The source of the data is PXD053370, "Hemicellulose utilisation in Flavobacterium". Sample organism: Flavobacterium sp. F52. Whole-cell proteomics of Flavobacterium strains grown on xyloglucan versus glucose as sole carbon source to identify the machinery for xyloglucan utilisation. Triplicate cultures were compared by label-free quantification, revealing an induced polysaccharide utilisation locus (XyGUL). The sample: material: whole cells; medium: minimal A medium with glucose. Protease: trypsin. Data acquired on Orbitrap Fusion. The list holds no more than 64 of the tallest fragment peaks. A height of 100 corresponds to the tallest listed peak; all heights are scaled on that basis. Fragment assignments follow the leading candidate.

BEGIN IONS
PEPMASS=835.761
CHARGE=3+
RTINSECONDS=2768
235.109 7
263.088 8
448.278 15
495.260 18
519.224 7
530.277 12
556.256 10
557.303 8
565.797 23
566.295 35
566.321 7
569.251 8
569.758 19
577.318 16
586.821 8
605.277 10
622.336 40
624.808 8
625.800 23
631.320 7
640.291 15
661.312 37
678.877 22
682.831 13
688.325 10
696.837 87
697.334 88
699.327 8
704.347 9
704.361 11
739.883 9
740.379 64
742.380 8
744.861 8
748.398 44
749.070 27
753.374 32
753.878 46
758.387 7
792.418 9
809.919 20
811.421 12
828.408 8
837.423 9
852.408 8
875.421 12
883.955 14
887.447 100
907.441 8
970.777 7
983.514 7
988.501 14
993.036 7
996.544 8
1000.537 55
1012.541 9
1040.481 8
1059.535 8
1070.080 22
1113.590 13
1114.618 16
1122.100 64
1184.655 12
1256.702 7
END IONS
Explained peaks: 887.45 = y7 | 697.33 = b13^2 M+1 | 696.84 = b13^2 | 740.38 = y6 | 1122.10 = y20^2 | 1000.54 = y8 | 753.88 = b14^2 M+1 | 748.40 = y20^3 | 661.31 = b12^2 | 753.37 = b14^2 | 625.80 = b11^2 | 809.92 = b15^2 | 577.32 = y5 | 448.28 = y4 | 1113.59 = y20-NH3^2 | 1184.66 = y10 | 688.33 = b13-NH3^2 | 263.09 = b2 | 557.30 = y9^2 | 744.86 = b14-NH3^2 | 569.25 = b10^2 | 983.51 = y8-NH3
Proposed peptides:
  MMPYSDKGNLIAAILFYESTLK: probable
PTMs: none
Matched intensity: 59%
Backbone bonds with an ion: 10 of 21
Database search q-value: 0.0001
Protein: Uncharacterized protein (BB050_01623, A0A1G5C2L7)
Protein positions: 118-139
Neutral mass: 2504.261 Da
Residues the ladder does not order: P3-L10, S19-K22